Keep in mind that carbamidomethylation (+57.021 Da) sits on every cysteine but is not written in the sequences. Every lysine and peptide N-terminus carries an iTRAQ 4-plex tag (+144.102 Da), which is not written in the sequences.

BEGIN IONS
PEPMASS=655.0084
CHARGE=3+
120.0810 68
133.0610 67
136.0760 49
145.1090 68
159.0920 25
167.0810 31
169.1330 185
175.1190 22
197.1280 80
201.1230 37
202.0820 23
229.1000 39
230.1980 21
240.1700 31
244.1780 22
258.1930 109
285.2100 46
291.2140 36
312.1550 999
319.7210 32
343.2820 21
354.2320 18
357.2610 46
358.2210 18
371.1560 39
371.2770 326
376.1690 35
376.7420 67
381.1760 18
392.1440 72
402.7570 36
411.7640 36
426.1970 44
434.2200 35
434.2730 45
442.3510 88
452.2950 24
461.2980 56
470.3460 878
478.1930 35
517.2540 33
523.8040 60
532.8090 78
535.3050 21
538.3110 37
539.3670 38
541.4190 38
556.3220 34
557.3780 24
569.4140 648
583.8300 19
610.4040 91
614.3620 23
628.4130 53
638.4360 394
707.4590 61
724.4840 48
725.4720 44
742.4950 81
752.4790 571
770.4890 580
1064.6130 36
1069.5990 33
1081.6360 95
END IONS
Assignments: 133.0610 -> y1 | 244.1780 -> b1 | 357.2610 -> b2 | 470.3460 -> b3 | 557.3780 -> b4 | 628.4130 -> b5 | 725.4720 -> b6 | 1069.5990 -> b10 | 539.3670 -> b4-H2O | 610.4040 -> b5-H2O | 707.4590 -> b6-H2O | 442.3510 -> a3 | 371.1560 -> internal PSAD | 376.1690 -> internal PMF | 120.0810 -> Imm-F | 145.1090 -> cleaved tag
Likeliest peptide: VIISAPSADAPMFVMGVN (probable, 90%)
Modifications: only the fixed ones; Chemical formula: C85[13C]3H143N20[15N]O25S2; Calculated mass: 1962.0076 Da; Precursor error: -2.2 ppm; Cleavages seen: 8 of 17; Termini: one end was not made by the enzyme; Residues the ladder does not order: S7-A10, P11-V17

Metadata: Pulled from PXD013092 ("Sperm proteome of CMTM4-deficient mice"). The sample was sourced from Mus musculus. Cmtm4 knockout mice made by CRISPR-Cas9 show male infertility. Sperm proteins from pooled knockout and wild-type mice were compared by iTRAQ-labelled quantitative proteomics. The sample: material: sperm; itraq mix: Cmtm4 knockout and wild type. The proteins were cleaved with trypsin. Mass spectrometer: Q Exactive.